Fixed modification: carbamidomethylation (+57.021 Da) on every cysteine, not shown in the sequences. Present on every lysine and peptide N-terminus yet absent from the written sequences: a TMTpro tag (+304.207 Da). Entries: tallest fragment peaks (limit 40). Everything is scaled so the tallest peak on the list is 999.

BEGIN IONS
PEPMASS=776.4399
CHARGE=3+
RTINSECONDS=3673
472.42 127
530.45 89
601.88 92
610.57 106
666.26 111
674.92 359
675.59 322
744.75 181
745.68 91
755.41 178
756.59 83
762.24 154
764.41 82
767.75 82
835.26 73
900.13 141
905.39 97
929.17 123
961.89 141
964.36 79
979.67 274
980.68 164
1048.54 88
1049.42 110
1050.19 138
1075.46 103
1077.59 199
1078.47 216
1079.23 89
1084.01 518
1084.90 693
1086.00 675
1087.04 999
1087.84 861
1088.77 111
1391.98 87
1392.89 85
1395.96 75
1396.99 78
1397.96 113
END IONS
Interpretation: TITMLDEQKEQLNR (0.90)
Mods: only the fixed ones
Molecular formula: C87[13C]14H173N23[15N]4O32S
Monoisotopic mass: 2326.2812 Da
Intensity explained: 18%
Source protein: Synaptosomal-associated protein 23 (SNAP23, O00161)
Protein positions: 41-54
Taxon: Homo sapiens
Explained peaks: 530.45: y4; 610.57: y7++; 674.92: y8++; 905.39: y12++; 961.89: y13++; 979.67: b6; 835.26: b9++; 1077.59: b13++; 980.68: b6 iso1

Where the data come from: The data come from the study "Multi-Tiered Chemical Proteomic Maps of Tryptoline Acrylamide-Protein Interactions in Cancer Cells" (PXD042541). The sample originates from Homo sapiens. Sample conditions: strain: Ramos; material: cells. The proteins had been digested by trypsin. Note that fragmentation was by CID. Fragment tolerance: 0.5 m/z.